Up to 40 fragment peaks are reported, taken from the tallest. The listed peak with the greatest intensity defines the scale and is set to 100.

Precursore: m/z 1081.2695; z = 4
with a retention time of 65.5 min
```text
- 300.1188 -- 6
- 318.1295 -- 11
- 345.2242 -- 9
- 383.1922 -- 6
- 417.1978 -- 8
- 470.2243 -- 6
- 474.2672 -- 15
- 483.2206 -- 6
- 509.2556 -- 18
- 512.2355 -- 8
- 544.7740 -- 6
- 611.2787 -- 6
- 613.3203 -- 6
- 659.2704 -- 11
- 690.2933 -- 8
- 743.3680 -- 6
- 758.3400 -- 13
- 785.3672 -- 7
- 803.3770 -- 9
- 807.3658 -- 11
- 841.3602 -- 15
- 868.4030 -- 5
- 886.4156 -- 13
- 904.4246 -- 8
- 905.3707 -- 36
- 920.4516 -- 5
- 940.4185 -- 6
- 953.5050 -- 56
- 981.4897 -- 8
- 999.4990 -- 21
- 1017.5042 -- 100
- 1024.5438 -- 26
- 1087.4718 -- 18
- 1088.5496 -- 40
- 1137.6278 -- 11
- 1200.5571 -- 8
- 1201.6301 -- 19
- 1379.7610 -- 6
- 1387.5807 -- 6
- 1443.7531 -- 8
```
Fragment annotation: 345.22 y(3)+, 474.27 y(4)+, 758.34 b(14)++, 1200.56 b(21)++, 868.40 b(16)-H2O++, 904.42 b(17)-NH3++
Proposed sequence: LIDTNGNKEC[Carbamidomethyl]PAAMTHAEFLWDHNQDPMAVEKLAEGIR
Certainty: 0.60
Other possibilities: something unlisted [0.40]

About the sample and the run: The sample is from Aliivibrio salmonicida LFI1238. The study tests whether the fish pathogen Aliivibrio salmonicida LFI1238 can degrade and use chitin despite gene decay in its chitinolytic pathway. Proteomics was done on cultures grown on beta-chitin as the sole carbon source, split into supernatant, cell pellet and substrate-bound fractions, to detect the chitinase and lytic polysaccharide monooxygenases. Sample details: strain: LFI1238; medium: minimal medium with 1% beta-chitin as sole carbon source; time: mid-exponential phase. Protein cleavage by trypsin. Mass spectrometer Q Exactive, fragmentation HCD.